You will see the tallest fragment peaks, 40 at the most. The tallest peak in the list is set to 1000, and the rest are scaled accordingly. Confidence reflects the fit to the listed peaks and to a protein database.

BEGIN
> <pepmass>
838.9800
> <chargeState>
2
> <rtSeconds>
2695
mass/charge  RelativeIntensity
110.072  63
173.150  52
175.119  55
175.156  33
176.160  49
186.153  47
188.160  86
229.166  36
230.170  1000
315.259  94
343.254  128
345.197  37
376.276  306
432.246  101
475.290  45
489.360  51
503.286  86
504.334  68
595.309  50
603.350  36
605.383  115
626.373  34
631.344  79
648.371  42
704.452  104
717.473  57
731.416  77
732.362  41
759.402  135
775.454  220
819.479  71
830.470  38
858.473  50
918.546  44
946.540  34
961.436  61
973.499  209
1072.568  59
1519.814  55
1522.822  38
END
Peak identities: cleaved tag (230.170), y1 (376.276), b6 (973.499), b4 (759.402), b1 (343.254), y3 (605.383), y4 (704.452), a1 (315.259), b2 (503.286), b3 (631.344), y5 (819.479), y2 (504.334), b7 (1072.568), b5 (858.473), a2 (475.290), y6 (918.546), a3 (603.350)
Call: [TMT6plex]-LC[Carbamidomethyl]QQVDVTQK[TMT6plex] [high, 99%]
Chemical formula: C66[13C]8H127N17[15N]2O22S; Theoretical neutral mass: 1675.9333 Da; Precursor mass error: +7.2 ppm; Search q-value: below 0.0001; Protein: Mitofusin-1 (Mfn1, Q811U4); Order not fixed by the main ion series: none

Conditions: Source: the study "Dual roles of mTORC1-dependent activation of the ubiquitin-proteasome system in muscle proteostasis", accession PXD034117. The biological source of the sample is Mus musculus. Sample details: material: skeletal muscle. Digested with trypsin. Which instrument? Q Exactive HF.